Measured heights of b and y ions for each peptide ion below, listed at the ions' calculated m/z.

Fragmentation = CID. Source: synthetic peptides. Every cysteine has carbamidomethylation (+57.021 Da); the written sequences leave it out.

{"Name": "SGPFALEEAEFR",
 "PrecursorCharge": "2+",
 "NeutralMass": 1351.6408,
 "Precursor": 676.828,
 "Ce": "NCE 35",
 "mzs": [1265.616,1208.595,1178.536,1111.542,1031.468,964.473,902.425,893.436,831.388,780.352,702.346,651.310,633.312,604.801,573.303,556.275,522.267,460.219,451.230,447.222,389.182,322.187,242.114],
 "intensities": [1,1,5,4,15,29,13,83,10,70,11,32,4,100,20,6,22,29,19,1,4,19,2],
 "label": ["y11","y10","b11","y9","b10","y8","b9","y7","b8","y6","b7","y5","y11(2+)","y10(2+)","b6","y9(2+)","y4","b5","y3","y7(2+)","b4","y2","b3"]}

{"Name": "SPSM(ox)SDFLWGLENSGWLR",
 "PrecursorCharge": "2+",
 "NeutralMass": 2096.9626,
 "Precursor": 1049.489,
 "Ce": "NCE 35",
 "mzs": [1923.858,1913.885,1826.853,1810.774,1679.818,1624.695,1592.786,1567.673,1480.641,1477.759,1366.598,1330.690,1237.556,1217.606,1124.472,1067.450,1031.527,974.505,957.446,913.930,881.371,861.421,840.412,768.287,739.383,732.379,665.849,621.218,618.336,609.307,531.304,516.267,506.192,474.282,419.159],
 "intensities": [2,1,1,2,6,1,3,2,3,13,6,17,9,57,3,9,100,14,4,2,14,26,1,5,1,20,1,8,8,1,6,2,1,3,4],
 "label": ["b17","y16","y15","b16","y14","b15","y13","b14","b13","y12","b12","y11","b11","y10","b10","b9","y9","y8","y16(2+)","y15(2+)","b8","y7","y14(2+)","b7","y12(2+)","y6","y11(2+)","b6","y5","y10(2+)","y4","y9(2+)","b5","y3","b4"]}

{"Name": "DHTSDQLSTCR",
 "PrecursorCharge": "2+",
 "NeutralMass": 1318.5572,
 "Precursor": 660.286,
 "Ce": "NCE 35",
 "mzs": [1145.453,1067.479,985.422,966.431,884.374,879.399,797.342,764.372,684.258,636.313,602.772,573.230,556.200,534.243,523.229,493.215,483.719,441.173,440.203,436.197,399.175,354.141,342.633,335.150,253.093],
 "intensities": [2,100,2,75,7,20,21,38,9,17,45,1,19,1,35,1,1,4,1,13,1,15,1,5,55],
 "label": ["b10","y9","b9","y8","b8","y7","b7","y6","b6","y5","y10(2+)","b10(2+)","b5","y9(2+)","y4","b9(2+)","y8(2+)","b4","y7(2+)","y3","b7(2+)","b3","b6(2+)","y2","b2"]}

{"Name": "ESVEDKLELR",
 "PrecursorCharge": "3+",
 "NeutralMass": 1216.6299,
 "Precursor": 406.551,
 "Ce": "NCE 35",
 "mzs": [688.315,658.425,544.801,530.330,501.285,451.751,445.193,417.246,401.203,387.229,329.716,316.150,288.203,265.668,217.082,209.126,175.119,144.605],
 "intensities": [1,1,1,3,30,100,10,40,1,81,37,1,20,5,1,2,2,1],
 "label": ["b6","y5","y9(2+)","y4","y8(2+)","y7(2+)","b4","y3","b7(2+)","y6(2+)","y5(2+)","b3","y2","y4(2+)","b2","y3(2+)","y1","y2(2+)"]}